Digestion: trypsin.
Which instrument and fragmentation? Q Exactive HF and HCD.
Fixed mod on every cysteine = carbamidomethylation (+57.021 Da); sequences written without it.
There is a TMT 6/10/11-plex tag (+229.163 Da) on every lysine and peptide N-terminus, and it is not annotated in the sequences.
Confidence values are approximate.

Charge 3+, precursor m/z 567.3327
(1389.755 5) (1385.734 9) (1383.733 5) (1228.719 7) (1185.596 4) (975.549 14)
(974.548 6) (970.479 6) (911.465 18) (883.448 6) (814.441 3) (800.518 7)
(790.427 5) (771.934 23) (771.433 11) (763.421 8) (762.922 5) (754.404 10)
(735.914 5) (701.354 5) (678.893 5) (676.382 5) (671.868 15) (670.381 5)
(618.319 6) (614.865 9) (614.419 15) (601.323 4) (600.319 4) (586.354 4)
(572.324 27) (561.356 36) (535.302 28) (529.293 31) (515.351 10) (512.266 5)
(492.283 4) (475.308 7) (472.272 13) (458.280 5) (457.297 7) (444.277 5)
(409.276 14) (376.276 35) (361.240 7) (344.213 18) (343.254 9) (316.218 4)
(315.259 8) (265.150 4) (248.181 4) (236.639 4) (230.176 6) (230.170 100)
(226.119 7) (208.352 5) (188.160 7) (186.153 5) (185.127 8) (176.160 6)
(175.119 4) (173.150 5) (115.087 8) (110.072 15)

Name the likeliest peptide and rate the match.
- NQGPQESVVRK (almost certain, 99%)

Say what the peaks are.
y1 376.276, y5++ 409.276, y8++ 586.354, y9 1228.719, y9++ 614.865, y10++ 678.893, b1 344.213, b2 472.272, b3 529.293, b5 754.404, b6 883.448, b7 970.479, y2-NH3 515.351, y3-NH3 614.419, y5-NH3 800.518, y10-NH3++ 670.381, b3-NH3 512.266, a1 316.218, a2 444.277, tag ion 230.170

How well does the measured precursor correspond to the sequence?
The m/z should be 567.3334 in theory, so the error is -1.2 ppm.